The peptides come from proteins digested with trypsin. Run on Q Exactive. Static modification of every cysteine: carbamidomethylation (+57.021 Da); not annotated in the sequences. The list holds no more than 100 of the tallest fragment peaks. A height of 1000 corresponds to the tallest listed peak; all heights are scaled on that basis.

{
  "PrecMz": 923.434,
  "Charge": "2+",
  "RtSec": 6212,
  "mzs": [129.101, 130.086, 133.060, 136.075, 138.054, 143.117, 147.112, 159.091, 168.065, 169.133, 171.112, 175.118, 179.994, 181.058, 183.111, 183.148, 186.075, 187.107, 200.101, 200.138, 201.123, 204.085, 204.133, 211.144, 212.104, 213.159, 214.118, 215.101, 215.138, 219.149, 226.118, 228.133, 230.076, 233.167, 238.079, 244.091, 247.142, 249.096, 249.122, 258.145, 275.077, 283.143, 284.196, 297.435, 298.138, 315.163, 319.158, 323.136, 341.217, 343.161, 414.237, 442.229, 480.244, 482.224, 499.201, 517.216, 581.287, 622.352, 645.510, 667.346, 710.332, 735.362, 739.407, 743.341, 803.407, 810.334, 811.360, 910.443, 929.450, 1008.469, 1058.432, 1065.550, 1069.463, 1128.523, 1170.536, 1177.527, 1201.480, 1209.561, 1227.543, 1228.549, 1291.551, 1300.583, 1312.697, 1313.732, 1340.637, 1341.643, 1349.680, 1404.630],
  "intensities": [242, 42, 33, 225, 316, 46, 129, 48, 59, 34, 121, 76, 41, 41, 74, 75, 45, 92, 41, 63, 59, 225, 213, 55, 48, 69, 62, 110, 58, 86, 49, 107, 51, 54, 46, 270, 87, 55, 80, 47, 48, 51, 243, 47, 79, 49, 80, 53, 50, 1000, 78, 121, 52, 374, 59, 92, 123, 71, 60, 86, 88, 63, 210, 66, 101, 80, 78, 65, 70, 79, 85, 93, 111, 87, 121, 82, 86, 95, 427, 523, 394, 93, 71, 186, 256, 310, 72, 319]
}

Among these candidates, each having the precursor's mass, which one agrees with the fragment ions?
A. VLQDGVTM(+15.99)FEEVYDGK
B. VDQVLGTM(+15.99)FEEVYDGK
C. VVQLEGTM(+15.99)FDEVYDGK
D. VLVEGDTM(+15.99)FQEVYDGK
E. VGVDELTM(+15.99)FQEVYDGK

B.

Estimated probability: 0.99
Peak labels: 129.101 = y1-H2O | 130.086 = y1-NH3 | 136.075 = imm Y | 147.112 = y1 | 187.107 = a2 | 204.133 = y2 | 215.101 = b2 | 315.163 = a3 | 319.158 = y3 | 341.217 = int. QVL | 343.161 = b3 | 442.229 = b4 | 482.224 = y4 | 581.287 = y5 | 710.332 = y6 | 743.341 = y13-H2O++ | 1227.543 = y11-CH4SO | 1228.549 = y11-CH4SO M+1 | 1291.551 = y11 | 1340.637 = y12-CH4SO | 1341.643 = y12-CH4SO M+1 | 1404.630 = y12